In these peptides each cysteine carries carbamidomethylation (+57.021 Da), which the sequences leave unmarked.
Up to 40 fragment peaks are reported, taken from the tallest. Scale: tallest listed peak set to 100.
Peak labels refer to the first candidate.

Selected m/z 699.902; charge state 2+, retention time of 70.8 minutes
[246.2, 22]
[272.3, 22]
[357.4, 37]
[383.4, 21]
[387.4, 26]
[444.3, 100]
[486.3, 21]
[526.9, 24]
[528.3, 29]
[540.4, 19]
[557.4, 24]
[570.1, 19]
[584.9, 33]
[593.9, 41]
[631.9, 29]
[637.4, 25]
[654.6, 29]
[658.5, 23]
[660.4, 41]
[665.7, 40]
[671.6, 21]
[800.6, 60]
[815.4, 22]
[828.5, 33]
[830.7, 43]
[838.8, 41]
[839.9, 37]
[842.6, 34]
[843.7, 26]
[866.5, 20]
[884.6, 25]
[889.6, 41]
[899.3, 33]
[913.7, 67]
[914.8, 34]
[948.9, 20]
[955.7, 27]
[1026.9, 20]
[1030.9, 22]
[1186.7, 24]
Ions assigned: y3 = 357.4, y4 = 444.3, y5 = 557.4, y7 = 800.6, y8 = 913.7, y9 = 1026.9, y10 = 1186.7, y10^2+ = 593.9, b4 = 486.3, b7 = 842.6, b8 = 955.7, y5-NH3 = 540.4, y8 isotope = 914.8
ID: LVCLLNEISPIK, probability 99%
Elemental formula: C63H111N15O18S
Monoisotopic mass: 1397.7952 Da
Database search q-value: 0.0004
Protein: RNA helicase (mahe, Q9W3M7)
Residues: 474-485
Taxon: Drosophila melanogaster
Observed mass: 1397.789 Da

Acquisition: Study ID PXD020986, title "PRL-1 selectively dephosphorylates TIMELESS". Source species: Drosophila melanogaster. Sample details: strain: S2; material: cells, immunoprecipitated gel band. Proteins were proteolysed with trypsin. How were the spectra acquired? On LTQ Orbitrap Elite, using CID. The fragment scans are low resolution (about ±0.5 m/z).